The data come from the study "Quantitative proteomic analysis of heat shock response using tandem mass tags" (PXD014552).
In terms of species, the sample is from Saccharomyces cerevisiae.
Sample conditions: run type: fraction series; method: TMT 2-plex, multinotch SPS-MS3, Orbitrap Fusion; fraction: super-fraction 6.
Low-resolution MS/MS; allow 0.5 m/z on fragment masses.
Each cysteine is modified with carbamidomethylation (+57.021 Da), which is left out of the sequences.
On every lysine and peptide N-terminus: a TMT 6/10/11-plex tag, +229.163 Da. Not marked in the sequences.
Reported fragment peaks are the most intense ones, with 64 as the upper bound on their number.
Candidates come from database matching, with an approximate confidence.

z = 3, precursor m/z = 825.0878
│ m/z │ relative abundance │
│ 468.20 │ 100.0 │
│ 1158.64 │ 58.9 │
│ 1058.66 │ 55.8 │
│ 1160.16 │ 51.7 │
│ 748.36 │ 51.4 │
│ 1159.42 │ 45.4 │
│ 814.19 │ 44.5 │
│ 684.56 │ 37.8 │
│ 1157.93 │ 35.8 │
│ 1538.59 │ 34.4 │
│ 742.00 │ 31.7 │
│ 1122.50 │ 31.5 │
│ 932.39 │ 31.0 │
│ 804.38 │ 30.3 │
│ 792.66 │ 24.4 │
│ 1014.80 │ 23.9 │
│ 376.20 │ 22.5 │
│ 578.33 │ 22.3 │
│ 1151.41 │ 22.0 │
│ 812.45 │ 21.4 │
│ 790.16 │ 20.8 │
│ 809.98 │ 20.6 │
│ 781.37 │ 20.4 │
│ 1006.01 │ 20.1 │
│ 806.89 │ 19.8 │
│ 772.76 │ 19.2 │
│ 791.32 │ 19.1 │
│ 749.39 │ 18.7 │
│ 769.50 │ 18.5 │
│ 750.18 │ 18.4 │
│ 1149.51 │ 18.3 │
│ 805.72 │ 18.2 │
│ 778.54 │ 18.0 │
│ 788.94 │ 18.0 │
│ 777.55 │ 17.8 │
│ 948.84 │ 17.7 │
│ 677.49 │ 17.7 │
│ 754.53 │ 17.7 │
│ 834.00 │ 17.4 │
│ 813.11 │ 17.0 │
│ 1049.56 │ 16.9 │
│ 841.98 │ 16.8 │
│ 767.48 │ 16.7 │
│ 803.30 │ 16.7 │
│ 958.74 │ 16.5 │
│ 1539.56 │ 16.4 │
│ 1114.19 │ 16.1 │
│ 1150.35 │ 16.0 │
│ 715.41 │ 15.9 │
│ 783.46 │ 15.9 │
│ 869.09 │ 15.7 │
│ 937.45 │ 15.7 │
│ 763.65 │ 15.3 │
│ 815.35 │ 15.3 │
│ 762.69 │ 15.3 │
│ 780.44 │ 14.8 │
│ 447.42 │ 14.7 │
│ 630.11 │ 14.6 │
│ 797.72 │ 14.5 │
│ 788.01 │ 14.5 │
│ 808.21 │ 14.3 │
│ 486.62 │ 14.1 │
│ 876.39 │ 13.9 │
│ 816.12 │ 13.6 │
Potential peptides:
1. QSGCEVSEWMDKMAK, probability 99%
Modified residues: only the fixed ones
Molecular formula: C97[13C]12H176N23[15N]3O32S3
Calculated monoisotopic mass: 2472.2420 Da
Mass error: -0.2 ppm
Intensity explained: 25%
Backbone bonds with an ion: 8 of 14
Protein: ATP-dependent RNA helicase ROK1 (ROK1, P45818)
Observed mass: 2472.242 Da
Fragment assignments:
376.20,y1
447.42,y2
468.20,y4(2+)
578.33,y3
684.56,y7(2+)
792.66,y9(2+)
841.98,y10(2+)
948.84,b12(2+)
1049.56,b14(2+) or y14-18(2+)
1058.66,y14(2+)
1538.59,b11
1539.56,b11 iso1